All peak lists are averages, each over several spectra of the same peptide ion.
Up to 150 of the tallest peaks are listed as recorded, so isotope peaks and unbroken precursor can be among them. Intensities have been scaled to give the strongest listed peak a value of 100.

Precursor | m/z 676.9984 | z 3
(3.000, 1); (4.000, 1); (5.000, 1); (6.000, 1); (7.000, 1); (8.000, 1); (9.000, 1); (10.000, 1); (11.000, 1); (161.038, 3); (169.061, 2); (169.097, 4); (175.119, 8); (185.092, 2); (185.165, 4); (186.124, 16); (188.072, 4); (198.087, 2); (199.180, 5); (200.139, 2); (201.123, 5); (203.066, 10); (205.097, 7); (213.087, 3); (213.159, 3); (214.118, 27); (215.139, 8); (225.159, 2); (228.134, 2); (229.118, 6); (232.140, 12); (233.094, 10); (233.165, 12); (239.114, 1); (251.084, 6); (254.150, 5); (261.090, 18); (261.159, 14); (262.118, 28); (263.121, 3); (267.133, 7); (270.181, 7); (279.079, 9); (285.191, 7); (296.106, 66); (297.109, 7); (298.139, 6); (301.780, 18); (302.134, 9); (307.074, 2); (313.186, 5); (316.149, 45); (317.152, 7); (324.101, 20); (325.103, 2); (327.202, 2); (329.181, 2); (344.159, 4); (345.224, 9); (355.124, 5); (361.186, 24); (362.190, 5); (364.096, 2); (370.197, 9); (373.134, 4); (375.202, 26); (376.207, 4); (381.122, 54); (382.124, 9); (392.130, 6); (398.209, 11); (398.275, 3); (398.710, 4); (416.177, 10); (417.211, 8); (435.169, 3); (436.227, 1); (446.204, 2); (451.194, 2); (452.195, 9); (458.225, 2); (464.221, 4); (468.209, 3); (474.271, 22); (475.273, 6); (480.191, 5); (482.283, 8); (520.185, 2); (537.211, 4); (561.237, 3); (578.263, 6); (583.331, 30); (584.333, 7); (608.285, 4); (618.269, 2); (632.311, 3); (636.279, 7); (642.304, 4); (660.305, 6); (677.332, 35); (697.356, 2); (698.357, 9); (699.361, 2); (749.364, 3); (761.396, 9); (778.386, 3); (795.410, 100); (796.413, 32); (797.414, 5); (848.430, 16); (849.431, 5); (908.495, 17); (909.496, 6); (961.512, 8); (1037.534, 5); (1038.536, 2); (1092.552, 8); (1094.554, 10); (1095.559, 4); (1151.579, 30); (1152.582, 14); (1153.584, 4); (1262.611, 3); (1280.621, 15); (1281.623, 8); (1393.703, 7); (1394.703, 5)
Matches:
  C[Carbamidomethyl]YGVGVLEGGELPDTHLGR (0.99)
Chemical formula: C87H137N25O29S
Matched intensity: 53%
Backbone bonds with an ion: 17 of 18
Organism: Escherichia coli
Ion assignments: y1 175.119, y2 232.140, y3 345.224, y4 482.283, y5 583.331, y6 698.357, y7 795.410, y7^2 398.209, y8 908.495, y9 1037.534, y10 1094.554, y11 1151.579, y12 1280.621, y13 1393.703, y13^2 697.356, b2 324.101, b3 381.122, b4 480.191, b5 537.211, b6 636.279, b7 749.364, y7-NH3 778.386, y12-H2O 1262.611, b6-H2O 618.269, a2 296.106, a4 452.195, a6 608.285, PD-CO internal 185.092, VL-CO internal 185.165, PD internal 213.087, VL internal 213.159, GVG internal 214.118, TH internal 239.114, GVL internal 270.181, GVGV internal 313.186, EGGE internal 373.134, PDTH internal 451.194, a2+i 297.109, b2+i 325.103, b3+i 382.124, y7^2+i 398.710, y5+i 584.333, y6+i 699.361, y7+i 796.413, y7+2i 797.414, y8+i 909.496, y9+i 1038.536, y10+i 1095.559, y11+i 1152.582, y11+2i 1153.584, y12+i 1281.623, y13+i 1394.703

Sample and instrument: Source organism: Escherichia coli. Spectra were acquired by HCD fragmentation.